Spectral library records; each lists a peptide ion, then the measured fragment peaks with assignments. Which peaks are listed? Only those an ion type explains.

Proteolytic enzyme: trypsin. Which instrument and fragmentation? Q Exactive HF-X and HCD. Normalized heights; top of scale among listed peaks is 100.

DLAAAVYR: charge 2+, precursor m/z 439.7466
moz=136.077 h=11 ion=imm Y
moz=175.121 h=21 ion=y(1)
moz=201.126 h=100 ion=a(2)
moz=229.121 h=36 ion=b(2)
moz=300.160 h=11 ion=b(3)
moz=437.257 h=8 ion=y(3)
moz=508.294 h=24 ion=y(4)
moz=579.333 h=42 ion=y(5)
moz=650.370 h=66 ion=y(6)
Match probability: 99%

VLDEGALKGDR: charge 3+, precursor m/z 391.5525
moz=102.056 h=4 ion=imm E
moz=175.121 h=29 ion=y(1)
moz=185.167 h=71 ion=a(2)
moz=201.126 h=11 ion=int LD-CO
moz=213.162 h=11 ion=b(2)
moz=217.085 h=21 ion=int DE-CO
moz=229.121 h=20 ion=int LD
moz=238.137 h=3 ion=y(4)²⁺
moz=242.189 h=3 ion=int LK
moz=245.080 h=20 ion=int DE
moz=258.111 h=4 ion=int EGA
moz=294.680 h=7 ion=y(5)²⁺
moz=302.102 h=27 ion=int DEG
moz=330.202 h=6 ion=y(6)²⁺
moz=347.172 h=39 ion=y(3)
moz=358.710 h=47 ion=y(7)²⁺
moz=373.140 h=17 ion=int DEGA
moz=414.228 h=26 ion=y(8)-H2O²⁺
moz=423.233 h=48 ion=y(8)²⁺
moz=471.740 h=6 ion=y(9)-H2O²⁺
moz=472.235 h=6 ion=y(9)-NH3²⁺
moz=475.268 h=38 ion=y(4)
moz=480.747 h=100 ion=y(9)²⁺
moz=528.283 h=5 ion=y(10)-H2O²⁺
moz=537.289 h=55 ion=y(10)²⁺
moz=588.354 h=33 ion=y(5)
moz=659.391 h=10 ion=y(6)
moz=716.414 h=46 ion=y(7)
moz=845.458 h=15 ion=y(8)
moz=960.486 h=11 ion=y(9)
Match probability: 99%